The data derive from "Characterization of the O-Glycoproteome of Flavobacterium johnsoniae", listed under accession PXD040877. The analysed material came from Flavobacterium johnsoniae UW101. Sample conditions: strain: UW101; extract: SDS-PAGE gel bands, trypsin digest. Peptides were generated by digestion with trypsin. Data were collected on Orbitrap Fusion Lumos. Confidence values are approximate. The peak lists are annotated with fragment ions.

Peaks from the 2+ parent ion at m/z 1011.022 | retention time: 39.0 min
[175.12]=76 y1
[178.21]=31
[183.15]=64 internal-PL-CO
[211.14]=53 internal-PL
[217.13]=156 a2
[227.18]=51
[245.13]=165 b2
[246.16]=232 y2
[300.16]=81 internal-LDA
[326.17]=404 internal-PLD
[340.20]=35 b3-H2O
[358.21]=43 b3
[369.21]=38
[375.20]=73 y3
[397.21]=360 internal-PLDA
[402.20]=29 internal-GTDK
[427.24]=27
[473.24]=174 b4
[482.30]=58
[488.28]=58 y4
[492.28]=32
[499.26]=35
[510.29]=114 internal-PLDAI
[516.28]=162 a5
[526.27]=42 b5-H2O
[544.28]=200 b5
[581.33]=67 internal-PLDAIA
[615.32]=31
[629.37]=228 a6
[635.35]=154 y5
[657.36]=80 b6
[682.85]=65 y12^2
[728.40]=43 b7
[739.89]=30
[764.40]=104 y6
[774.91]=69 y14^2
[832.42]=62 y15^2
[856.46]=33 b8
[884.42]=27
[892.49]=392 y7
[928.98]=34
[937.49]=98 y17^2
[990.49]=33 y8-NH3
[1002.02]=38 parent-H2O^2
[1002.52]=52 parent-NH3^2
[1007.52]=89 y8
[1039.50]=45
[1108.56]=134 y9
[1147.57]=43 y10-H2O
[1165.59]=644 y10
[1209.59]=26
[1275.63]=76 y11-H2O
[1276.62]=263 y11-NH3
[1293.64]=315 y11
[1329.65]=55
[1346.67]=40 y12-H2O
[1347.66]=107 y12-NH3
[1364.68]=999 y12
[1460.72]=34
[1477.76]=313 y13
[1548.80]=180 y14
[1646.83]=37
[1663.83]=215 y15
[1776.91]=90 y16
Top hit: FPLDAIAQGTDKEFIEAR
Confidence: confident, 99%
Formula: C91H141N23O29
Theoretical neutral mass: 2020.0266 Da
Explained intensity: 93%
Source protein: Short-chain dehydrogenase/reductase SDR (Fjoh_3192, A5FF05)
Residues the ladder does not order: none